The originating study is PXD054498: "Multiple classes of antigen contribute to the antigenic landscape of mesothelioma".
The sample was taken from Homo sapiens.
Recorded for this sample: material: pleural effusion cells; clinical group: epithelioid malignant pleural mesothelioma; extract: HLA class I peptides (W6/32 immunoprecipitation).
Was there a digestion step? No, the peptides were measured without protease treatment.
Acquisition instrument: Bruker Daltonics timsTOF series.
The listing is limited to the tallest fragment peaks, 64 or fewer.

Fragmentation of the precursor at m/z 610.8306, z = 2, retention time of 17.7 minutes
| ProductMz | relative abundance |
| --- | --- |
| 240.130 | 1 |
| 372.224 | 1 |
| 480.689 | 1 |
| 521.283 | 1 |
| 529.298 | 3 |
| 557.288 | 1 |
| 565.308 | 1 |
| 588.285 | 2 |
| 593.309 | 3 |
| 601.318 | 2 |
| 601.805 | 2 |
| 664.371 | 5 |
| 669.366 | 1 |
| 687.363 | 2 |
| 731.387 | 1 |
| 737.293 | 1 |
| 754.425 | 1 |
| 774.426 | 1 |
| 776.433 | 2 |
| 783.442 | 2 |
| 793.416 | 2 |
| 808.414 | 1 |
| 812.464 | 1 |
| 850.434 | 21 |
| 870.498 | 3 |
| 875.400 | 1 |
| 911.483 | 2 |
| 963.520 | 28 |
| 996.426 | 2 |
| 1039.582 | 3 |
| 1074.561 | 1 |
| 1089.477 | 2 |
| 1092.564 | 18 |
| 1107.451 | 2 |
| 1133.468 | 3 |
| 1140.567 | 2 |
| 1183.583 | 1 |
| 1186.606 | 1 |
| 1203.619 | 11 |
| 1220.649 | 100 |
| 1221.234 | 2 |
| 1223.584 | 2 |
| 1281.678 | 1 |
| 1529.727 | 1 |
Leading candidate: KELGEVRVQY
Reliability: high, 99%
Next best: none in contention
Formula: C54H89N15O17 | Precursor error: -7.7 ppm | Neutral mass: 1219.647 Da
What each peak is:
240.130 b2-18
529.298 a5
557.288 b5
565.308 y4
664.371 y5
793.416 y6
812.464 b7
850.434 y7
963.520 y8
1039.582 b9
1074.561 y9-18
1092.564 y9
1220.649 precursor